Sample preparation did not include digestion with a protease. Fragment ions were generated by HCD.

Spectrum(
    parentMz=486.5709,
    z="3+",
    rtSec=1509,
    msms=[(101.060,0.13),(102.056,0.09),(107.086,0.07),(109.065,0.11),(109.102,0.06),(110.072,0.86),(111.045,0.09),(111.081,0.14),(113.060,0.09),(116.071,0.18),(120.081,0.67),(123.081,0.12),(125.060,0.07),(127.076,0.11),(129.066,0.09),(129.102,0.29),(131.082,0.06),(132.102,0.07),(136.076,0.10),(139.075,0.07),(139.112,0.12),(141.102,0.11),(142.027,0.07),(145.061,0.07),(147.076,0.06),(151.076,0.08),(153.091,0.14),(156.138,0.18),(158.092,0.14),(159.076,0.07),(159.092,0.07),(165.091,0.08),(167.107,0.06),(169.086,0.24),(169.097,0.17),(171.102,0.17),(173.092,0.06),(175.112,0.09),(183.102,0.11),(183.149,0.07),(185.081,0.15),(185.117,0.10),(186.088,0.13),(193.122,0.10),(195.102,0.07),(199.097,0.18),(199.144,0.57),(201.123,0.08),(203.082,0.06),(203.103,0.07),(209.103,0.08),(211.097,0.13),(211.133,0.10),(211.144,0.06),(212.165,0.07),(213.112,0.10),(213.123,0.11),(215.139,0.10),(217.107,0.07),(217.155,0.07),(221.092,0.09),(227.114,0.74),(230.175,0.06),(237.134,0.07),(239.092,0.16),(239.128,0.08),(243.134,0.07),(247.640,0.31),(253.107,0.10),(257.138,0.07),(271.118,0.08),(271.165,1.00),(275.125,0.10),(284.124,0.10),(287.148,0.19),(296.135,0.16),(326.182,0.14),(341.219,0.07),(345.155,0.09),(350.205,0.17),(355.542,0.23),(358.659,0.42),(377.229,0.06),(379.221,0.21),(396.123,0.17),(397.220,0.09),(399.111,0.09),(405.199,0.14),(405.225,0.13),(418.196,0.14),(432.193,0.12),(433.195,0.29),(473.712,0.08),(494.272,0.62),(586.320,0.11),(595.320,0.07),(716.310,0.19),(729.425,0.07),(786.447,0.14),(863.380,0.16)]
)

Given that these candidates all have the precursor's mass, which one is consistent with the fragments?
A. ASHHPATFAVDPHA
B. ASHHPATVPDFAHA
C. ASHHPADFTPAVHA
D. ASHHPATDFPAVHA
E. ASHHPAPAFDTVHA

C: ASHHPADFTPAVHA. Count of matched b and y ions: 4 for A, 4 for B, 13 for C, 8 for D and 5 for E.

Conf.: confident
Fragment assignments:
  110.07 H immonium
  227.11 y2
  120.08 F immonium
  494.27 y5
  358.66 b7^2+
  247.64 y5^2+
  433.20 b4
  716.31 b7
  296.14 b3
  863.38 b8
  326.18 y3
  405.20 a4
  405.23 int. PAVH
  432.19 b8^2+
  284.12 int. PAD
  397.22 y4
  209.10 y2-H2O
  473.71 b9-H2O^2+
  159.08 b2
  595.32 y6
  131.08 a2